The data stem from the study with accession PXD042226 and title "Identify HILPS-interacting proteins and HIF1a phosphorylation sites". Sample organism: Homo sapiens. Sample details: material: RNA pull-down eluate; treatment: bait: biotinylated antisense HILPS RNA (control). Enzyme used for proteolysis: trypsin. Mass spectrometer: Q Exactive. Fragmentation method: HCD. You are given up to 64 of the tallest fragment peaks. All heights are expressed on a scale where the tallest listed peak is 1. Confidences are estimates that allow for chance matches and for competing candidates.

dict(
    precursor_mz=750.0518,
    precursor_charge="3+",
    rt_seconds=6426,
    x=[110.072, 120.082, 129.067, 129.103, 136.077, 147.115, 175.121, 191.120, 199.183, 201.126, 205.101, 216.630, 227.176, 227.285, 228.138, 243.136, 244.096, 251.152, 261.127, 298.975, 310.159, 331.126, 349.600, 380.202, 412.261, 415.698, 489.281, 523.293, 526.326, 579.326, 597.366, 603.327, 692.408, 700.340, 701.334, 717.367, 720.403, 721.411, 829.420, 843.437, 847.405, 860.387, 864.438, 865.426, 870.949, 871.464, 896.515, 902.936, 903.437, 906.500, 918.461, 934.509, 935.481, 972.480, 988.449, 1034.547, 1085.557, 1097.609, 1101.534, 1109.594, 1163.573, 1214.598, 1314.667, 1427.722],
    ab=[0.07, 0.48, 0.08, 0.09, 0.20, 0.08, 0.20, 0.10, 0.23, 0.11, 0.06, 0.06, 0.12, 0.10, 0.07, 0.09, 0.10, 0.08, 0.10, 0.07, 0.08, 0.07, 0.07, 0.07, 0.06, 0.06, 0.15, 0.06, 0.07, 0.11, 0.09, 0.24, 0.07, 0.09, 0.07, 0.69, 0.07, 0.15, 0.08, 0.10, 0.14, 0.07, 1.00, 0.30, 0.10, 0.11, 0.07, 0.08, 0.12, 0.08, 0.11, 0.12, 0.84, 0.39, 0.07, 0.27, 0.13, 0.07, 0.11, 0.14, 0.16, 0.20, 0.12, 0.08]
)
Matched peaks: y7 at 864.438; y8 at 935.481; y6 at 717.367; immonium F at 120.082; b8 at 972.480; y9 at 1034.547; y5 at 603.327; a2 at 199.183; b10 at 1214.598; y1 at 175.121; y10 at 1163.573; y4 at 489.281; y7-17 at 847.405; b9 at 1085.557; b2 at 227.176; y8-17 at 918.461; b7 at 843.437; y6-17 at 700.340; internal EL at 243.136; b5 at 597.366; b4 at 526.326
Peptide call: LLLE[+57.0215]AMDELEVAFNNTNVR (medium); or [+57.0215]-LLLEAMDELEVAFNNTNVR (very low)
Measured neutral mass: 2247.134 Da